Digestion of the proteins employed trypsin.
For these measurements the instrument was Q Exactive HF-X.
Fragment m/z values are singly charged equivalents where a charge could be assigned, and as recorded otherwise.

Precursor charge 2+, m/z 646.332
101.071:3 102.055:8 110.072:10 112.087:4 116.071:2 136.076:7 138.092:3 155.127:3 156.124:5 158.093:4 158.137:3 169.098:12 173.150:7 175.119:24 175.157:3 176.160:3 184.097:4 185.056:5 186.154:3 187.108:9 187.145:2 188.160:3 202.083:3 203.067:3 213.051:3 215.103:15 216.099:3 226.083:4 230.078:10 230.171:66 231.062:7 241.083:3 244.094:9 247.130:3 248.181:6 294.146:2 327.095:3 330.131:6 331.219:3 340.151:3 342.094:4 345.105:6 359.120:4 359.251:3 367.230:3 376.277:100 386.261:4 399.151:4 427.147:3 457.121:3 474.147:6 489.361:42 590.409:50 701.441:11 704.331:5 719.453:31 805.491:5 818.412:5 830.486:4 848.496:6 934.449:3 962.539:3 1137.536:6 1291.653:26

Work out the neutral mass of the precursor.
The m/z less the proton mass (1.00728), all multiplied by 2, is 1290.649 Da.

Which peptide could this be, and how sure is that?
{"VDDNEETIK(tmt)": 0.99}

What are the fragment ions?
376.277: y1; 489.361: y2; 590.409: y3; 719.453: y4; 848.496: y5; 962.539: y6; 215.103: b2; 330.131: b3; 359.251: y1-NH3; 701.441: y4-H2O; 830.486: y5-H2O; 427.147: b4-NH3; 187.108: a2; 202.083: int DN-CO; 203.067: int DD-CO; 216.099: int NE-CO; 226.083: int NE-H2O; 230.078: int DN; 231.062: int DD; 244.094: int NE; 345.105: int DDN; 359.120: int DNE; 474.147: int DDNE; 102.055: E immonium; 230.171: intact tag

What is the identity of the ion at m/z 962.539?
m/z: 962.539 | Ion: y6 | Description: the last 6 residues (NEETIK), charge 1+